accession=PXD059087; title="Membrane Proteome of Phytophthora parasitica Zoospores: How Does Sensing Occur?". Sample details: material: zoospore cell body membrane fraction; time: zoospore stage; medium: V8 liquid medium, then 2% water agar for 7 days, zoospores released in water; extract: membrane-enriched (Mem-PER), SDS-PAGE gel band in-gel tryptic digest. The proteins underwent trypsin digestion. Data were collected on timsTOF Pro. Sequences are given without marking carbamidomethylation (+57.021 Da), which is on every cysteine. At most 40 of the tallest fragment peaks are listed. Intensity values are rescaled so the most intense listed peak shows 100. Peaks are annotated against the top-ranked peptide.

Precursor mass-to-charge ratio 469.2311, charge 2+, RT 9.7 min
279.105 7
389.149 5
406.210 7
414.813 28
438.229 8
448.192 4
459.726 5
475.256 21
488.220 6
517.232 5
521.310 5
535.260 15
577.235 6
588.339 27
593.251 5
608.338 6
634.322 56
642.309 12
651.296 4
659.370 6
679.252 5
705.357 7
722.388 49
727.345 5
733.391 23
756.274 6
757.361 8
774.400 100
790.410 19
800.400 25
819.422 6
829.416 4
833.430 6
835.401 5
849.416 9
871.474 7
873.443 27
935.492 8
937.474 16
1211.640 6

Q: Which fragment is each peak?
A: 406.210 = y3 +CVK; 535.260 = y4 +E; 634.322 = y5 +V; 733.391 = y6 +V; 790.410 = y7 +G; 727.345 = b7-CH4SO; 389.149 = internal VEC; 488.220 = internal VVEC

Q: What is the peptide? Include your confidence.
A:
1) M[Oxidation]GVVECVK (prob. 99%)

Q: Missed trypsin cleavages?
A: No site was missed.

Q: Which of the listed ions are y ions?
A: y3, y4, y5, y6 and y7.

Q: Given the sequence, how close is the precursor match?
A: Expected m/z 469.2277; deviation +7.2 ppm.